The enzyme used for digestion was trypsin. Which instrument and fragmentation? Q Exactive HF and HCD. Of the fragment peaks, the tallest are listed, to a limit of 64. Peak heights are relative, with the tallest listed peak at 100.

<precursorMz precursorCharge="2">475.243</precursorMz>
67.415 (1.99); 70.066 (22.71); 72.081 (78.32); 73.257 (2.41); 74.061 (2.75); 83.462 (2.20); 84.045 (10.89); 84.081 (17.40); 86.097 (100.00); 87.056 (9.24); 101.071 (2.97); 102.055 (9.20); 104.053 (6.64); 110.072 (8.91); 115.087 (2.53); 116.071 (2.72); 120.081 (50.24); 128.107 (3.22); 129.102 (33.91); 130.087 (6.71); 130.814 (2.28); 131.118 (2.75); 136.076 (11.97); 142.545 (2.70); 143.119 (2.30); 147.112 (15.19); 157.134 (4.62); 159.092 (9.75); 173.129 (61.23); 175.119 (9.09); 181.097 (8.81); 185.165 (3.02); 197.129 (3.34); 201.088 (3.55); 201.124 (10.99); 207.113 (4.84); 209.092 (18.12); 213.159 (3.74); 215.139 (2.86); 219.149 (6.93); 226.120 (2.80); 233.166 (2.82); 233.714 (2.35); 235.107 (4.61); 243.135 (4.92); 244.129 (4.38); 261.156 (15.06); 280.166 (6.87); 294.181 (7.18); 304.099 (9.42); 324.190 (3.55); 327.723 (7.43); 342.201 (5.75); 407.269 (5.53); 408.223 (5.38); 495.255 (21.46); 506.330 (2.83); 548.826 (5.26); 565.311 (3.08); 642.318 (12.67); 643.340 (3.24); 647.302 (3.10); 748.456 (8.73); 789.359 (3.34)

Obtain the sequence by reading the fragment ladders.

Converting the precursor at m/z 475.243 (2+) to neutral mass gives 948.471 Da.

y ions: C-terminus first, starting mass water plus a proton (19.018):
y1 147.112: +128.094 = K
y2 261.156: +114.044 = N
y3 408.223: +147.067 = F
y4 495.255: +87.032 = S
y5 642.318: +147.063 = F
MH+ - last y ion: 307.16 = unidentified residues

Together the steps give [307.16 Da]FSFNK, with each open stretch written as its mass.

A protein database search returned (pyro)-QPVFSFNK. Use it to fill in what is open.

(pyro)-QPV accounts for the 307.16 gap (calc. 307.153).
The peptide's calculated mass is 948.471 Da.

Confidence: confident
Matched peaks:
| m/z | ion |
|---|---|
| 147.112 | y1 |
| 261.156 | y2 |
| 408.223 | y3 |
| 495.255 | y4 |
| 642.318 | y5 |
| 209.092 | b2 |
| 129.102 | y1-H2O |
| 130.087 | y1-NH3 |
| 244.129 | y2-NH3 |
| 84.045 | a1 |
| 181.097 | a2 |
| 280.166 | a3 |
| 70.066 | immonium P |
| 72.081 | immonium V |
| 84.081 | immonium K-NH3 |
| 87.056 | immonium N |
| 101.071 | immonium Q |
| 120.081 | immonium F |